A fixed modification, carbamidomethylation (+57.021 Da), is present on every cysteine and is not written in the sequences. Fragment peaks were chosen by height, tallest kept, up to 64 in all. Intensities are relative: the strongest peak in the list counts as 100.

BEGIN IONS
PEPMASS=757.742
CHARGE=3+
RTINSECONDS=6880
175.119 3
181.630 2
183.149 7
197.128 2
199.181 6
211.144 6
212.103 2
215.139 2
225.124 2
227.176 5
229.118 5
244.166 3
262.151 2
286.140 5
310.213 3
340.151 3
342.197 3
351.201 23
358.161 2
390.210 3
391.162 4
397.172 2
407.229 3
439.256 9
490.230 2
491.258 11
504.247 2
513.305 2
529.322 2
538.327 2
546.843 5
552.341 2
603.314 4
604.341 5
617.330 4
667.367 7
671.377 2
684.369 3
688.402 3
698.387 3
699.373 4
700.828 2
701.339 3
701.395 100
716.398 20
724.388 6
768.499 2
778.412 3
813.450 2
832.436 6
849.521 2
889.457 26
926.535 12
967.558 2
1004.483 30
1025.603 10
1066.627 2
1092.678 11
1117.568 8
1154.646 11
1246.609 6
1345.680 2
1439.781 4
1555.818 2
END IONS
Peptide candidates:
#1 LLFDQVPLVEIDGMPLTQSR (99%)
Formula: C102H167N25O31S | Calculated monoisotopic mass: 2270.1981 Da | Explained intensity: 86% | Bond coverage: 16 of 19 | Precursor neutral mass: 2270.204 Da | Order taken from the database: F3-Q5
Peaks accounted for:
175.119,y1
183.149,internal-PL-28
197.128,internal-VP
199.181,a2
211.144,internal-PL
215.139,internal-LT
227.176,b2
229.118,internal-VE
262.151,y2
286.140,internal-IDG
310.213,internal-VPL
340.151,internal-EID-18
342.197,y6-18^2
351.201,y6^2
358.161,internal-EID
390.210,y3
391.162,internal-FDQ
439.256,internal-PLVE
490.230,internal-FDQV
491.258,y4
504.247,internal-LFDQ
552.341,internal-PLVEI
604.341,y5
617.330,b5
667.367,internal-PLVEID
684.369,y6-17
688.402,a6
698.387,b6-18
699.373,b6-17
701.395,y6
716.398,b6
778.412,y14^2
813.450,b7
832.436,y7
889.457,y8
926.535,b8
1004.483,y9
1025.603,b9
1117.568,y10
1154.646,b10
1246.609,y11
1345.680,y12
1439.781,b13
1555.818,y14
Probably co-isolated: LLGGVTIAQGGVLPNIQAVLLPK, 3+, precursor 757.80. Ions: y2 244.166, y7 768.499, b11 967.558, b12 1066.627, y10 1092.678

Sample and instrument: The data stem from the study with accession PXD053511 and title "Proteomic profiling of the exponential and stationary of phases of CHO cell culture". Sample species: Cricetulus griseus. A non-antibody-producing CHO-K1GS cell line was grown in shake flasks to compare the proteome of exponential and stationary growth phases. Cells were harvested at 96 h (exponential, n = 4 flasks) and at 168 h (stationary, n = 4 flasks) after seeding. Sample conditions: strain: CHO-K1GS (non-antibody producing); material: cell pellet; medium: CD FortiCHO with 4 mM L-glutamine; treatment: cycloheximide before harvest; dose: 100 µg/ml for 5 min; time: 96 h (exponential phase). Protease: trypsin. Instrument: Orbitrap Eclipse; fragmentation: HCD.